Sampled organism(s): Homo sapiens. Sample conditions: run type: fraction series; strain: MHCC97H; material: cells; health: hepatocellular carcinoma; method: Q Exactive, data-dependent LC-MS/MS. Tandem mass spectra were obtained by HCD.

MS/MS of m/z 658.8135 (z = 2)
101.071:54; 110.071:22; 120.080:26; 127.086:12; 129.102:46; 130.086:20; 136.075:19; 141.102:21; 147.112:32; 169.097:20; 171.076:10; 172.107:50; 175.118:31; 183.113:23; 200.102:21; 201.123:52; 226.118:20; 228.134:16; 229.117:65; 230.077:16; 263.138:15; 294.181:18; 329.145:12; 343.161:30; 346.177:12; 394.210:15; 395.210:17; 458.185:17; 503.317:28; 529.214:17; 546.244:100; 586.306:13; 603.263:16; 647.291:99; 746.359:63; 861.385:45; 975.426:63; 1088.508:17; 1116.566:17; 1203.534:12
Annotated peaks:
175.12,y1
201.12,a2
228.13,int. IN
229.12,b2
230.08,int. ND
329.15,int. NDV
343.16,int. DIN
458.19,int. DIND
529.21,y4-NH3
546.24,y4
647.29,y5
746.36,y6
861.39,y7
975.43,y8
1088.51,y9
1203.53,y10
Shortlist:
#1 IDINDVTPNC(cam)R - 99%
Mods: carbamidomethylation on C10; Elemental formula: C53H89N17O20S; Precursor error: -5.0 ppm; Backbone bonds with an ion: 8 of 10; Protein match: 26S proteasome regulatory subunit 8 (PSMC5, P62195); Taxon: Homo sapiens